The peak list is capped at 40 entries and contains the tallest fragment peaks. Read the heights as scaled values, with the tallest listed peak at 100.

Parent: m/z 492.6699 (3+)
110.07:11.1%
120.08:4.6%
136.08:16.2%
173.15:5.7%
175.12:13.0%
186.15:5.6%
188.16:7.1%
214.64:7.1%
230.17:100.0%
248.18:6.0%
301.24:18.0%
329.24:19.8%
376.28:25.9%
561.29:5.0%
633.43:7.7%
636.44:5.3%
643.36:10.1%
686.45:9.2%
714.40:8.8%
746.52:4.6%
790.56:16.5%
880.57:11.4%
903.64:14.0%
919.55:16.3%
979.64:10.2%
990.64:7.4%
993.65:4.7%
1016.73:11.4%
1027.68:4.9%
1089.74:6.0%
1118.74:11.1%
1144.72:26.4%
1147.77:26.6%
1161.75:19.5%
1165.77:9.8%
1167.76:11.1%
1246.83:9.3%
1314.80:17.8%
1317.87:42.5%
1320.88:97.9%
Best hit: (+229.16)-VMLIGK(+229.16)K(+229.16) - 99%
Formula: C60[13C]12H129N12[15N]3O14S | Theoretical neutral mass: 1474.9878 Da | Backbone bonds with an ion: 5 of 6 | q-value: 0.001 | Protein: BAG family molecular chaperone regulator 1 (BAG1, Q99933) | Residues: 215-221
Annotation:
230.17  cleaved tag
301.24  a1
329.24  b1
376.28  y1
686.45  b4
790.56  y3
903.64  y4
1016.73  y5
1147.77  y6

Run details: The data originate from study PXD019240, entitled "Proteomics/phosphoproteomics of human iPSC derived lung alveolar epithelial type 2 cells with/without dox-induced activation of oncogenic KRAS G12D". The sample was sourced from Homo sapiens. The sample: strain: iPSC line with NKX2-1 GFP and SFTPC tdTomato reporters; material: iPSC-derived alveolar epithelial type 2 cells; genotype: doxycycline-inducible KRAS G12D in AAVS1; extract: whole proteome; tmt mix: doxycycline vs vehicle. Digest: trypsin. The data come from Q Exactive HF-X. Note that fragments of known charge are reported as if singly charged.